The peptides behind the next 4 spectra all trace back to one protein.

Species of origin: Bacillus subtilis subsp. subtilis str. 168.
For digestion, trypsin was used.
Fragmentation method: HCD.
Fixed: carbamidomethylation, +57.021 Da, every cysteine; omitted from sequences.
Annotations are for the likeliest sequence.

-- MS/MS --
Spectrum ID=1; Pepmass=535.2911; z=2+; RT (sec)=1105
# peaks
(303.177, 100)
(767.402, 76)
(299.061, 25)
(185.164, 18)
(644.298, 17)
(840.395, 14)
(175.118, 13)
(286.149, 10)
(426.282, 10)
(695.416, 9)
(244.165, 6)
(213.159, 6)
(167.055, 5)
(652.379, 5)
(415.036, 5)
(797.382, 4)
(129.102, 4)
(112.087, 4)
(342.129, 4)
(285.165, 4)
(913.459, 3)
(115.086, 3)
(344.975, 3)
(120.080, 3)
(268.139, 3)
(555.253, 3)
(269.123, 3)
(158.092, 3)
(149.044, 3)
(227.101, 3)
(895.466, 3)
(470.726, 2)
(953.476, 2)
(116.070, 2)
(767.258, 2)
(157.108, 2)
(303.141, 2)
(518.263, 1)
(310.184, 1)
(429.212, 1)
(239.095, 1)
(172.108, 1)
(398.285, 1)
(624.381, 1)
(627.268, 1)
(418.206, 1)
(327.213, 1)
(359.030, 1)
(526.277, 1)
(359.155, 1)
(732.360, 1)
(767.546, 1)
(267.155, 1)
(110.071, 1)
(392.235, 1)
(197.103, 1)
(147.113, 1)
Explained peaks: 112.087 immonium R-NH3 | 157.108 y1-H2O | 158.092 y1-NH3 | 175.118 y1 | 185.164 a2 | 213.159 b2 | 227.101 internal-PE | 285.165 y2-H2O | 286.149 y2-NH3 | 303.177 y2 | 327.213 internal-IGR | 342.129 internal-PED | 398.285 a4 | 418.206 y3 | 426.282 b4 | 429.212 y7²⁺ | 624.381 a6 | 627.268 y5-NH3 | 644.298 y5 | 652.379 b6 | 767.402 b7 | 840.395 y7-NH3 | 895.466 b8 | 953.476 y8-NH3
Best hit: VIGRPEDQR
Confidence in the match: almost certain

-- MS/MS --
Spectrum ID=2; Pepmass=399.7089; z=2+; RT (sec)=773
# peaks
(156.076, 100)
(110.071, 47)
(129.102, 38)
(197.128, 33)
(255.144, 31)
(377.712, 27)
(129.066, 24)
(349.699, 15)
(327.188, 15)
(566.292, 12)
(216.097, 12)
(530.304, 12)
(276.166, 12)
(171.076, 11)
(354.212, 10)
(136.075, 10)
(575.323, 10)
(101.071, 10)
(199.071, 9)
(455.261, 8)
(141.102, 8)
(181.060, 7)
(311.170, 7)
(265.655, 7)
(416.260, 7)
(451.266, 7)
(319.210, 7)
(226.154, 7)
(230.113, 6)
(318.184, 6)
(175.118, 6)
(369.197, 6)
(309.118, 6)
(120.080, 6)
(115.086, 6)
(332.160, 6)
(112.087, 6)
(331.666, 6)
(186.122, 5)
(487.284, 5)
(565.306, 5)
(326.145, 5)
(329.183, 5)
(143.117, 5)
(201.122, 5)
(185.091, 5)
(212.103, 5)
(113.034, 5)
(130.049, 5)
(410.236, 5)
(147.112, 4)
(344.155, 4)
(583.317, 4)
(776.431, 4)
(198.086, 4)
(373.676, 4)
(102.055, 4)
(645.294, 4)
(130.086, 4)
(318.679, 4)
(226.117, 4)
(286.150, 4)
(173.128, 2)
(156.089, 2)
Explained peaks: 101.071 immonium Q | 110.071 immonium H | 156.076 y1 | 198.086 b2-H2O | 199.071 b2-NH3 | 216.097 b2 | 255.144 y2 | 311.170 internal-QTV-H2O | 326.145 b3-H2O | 329.183 internal-QTV | 344.155 b3 | 354.212 y3 | 455.261 y4 | 565.306 y5-H2O | 566.292 y5-NH3 | 583.317 y5
Best hit: TNQTVVH
Confidence in the match: almost certain

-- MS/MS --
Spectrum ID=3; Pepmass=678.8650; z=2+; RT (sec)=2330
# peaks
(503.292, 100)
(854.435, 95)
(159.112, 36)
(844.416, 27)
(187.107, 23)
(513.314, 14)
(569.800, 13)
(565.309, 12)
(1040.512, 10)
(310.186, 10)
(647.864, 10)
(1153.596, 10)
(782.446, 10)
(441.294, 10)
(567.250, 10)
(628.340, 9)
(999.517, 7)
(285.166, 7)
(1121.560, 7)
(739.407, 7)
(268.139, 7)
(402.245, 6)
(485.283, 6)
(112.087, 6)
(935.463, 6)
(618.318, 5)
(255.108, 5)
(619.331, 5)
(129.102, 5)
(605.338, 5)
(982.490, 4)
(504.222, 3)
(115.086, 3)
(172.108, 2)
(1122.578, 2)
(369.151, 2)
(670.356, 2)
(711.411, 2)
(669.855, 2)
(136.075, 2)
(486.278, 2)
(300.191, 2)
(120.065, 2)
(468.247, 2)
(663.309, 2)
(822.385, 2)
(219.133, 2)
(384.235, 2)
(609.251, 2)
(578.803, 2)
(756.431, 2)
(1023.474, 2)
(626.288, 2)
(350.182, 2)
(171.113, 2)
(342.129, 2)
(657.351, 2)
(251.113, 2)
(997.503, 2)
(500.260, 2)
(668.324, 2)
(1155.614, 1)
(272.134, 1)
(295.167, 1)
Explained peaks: 112.087 immonium R-NH3 | 120.065 y1 | 159.112 a2 | 171.113 internal-IG | 187.107 b2 | 219.133 y2 | 285.166 internal-QR | 300.191 b3 | 342.129 internal-PED | 384.235 internal-QRV | 485.283 y4-H2O | 503.292 y4 | 513.314 b5 | 569.800 b10²⁺ | 618.318 y5 | 619.331 b11²⁺ | 626.288 internal-PEDQR | 669.855 p-H2O²⁺ | 670.356 p-NH3²⁺ | 711.411 a7 | 739.407 b7 | 844.416 y7 | 854.435 b8 | 982.490 b9 | 1040.512 y9-NH3 | 1121.560 b10-NH3 | 1153.596 y10-NH3
Best hit: SVIGRPEDQRVT
Confidence in the match: almost certain

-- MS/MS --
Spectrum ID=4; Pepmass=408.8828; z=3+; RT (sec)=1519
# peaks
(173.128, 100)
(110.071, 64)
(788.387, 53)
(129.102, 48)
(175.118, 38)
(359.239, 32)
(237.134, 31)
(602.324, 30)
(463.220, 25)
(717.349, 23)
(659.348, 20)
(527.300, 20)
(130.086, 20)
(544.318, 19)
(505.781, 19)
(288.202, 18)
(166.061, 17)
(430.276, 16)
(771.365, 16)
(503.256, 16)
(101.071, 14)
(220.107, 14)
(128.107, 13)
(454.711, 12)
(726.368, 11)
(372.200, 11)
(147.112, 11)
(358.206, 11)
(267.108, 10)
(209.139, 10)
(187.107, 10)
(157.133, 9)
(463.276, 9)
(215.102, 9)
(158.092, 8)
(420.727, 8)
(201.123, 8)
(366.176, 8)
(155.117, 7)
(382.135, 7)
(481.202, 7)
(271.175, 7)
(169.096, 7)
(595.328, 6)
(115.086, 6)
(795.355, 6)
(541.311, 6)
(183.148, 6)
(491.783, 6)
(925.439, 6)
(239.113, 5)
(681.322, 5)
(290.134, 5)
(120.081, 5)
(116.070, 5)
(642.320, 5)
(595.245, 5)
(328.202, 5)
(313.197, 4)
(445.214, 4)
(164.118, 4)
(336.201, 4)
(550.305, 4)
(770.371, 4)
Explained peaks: 110.071 immonium H | 158.092 y1-NH3 | 173.128 a2 | 175.118 y1 | 201.123 b2 | 209.139 internal-VH-CO | 237.134 internal-VH | 239.113 internal-HE-CO | 267.108 internal-HE | 271.175 y2-NH3 | 288.202 y2 | 336.201 internal-VVH | 359.239 y3 | 366.176 internal-VHE | 382.135 internal-HED | 430.276 y4 | 454.711 y8-NH3²⁺ | 481.202 internal-VHED | 544.318 y5 | 642.320 y6-NH3 | 659.348 y6 | 681.322 b6 | 770.371 y7-H2O | 771.365 y7-NH3 | 788.387 y7 | 795.355 b7 | 925.439 y8
Best hit: TVVHEDNAAIR
Confidence in the match: almost certain

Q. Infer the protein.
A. Large ribosomal subunit protein uL30 (rpmD, P19947).

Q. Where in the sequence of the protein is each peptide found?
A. SVIGRPEDQRVT (11-22), VIGRPEDQR (12-20), TNQTVVH (31-37), TVVHEDNAAIR (34-44).

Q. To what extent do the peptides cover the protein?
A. 26 of its 59 residues (44%).